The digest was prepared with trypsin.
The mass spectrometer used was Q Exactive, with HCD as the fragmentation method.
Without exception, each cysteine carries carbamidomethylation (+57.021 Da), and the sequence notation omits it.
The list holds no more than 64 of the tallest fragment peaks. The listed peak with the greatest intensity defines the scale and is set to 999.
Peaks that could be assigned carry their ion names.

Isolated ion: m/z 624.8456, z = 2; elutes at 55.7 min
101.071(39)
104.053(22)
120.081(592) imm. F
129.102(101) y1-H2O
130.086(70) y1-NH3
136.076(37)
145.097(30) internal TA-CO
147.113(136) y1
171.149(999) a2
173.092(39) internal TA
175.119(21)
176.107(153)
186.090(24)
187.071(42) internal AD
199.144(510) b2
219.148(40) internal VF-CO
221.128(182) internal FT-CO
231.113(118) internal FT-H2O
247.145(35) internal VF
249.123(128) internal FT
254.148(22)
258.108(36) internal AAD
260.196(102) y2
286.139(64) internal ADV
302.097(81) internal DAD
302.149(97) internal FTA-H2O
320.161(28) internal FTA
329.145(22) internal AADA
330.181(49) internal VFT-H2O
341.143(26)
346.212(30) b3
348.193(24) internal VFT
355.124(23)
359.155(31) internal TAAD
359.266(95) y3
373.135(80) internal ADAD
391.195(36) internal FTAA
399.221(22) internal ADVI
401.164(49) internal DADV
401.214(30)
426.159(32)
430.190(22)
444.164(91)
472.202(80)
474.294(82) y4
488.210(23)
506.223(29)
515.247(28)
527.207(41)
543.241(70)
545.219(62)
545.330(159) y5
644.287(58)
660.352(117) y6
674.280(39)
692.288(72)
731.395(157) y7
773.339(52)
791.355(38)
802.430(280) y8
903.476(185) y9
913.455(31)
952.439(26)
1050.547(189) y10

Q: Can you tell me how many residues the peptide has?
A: The peptide has 12 residues.

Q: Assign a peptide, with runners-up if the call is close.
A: VVFTAADADVIK [99%]

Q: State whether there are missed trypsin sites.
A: Zero.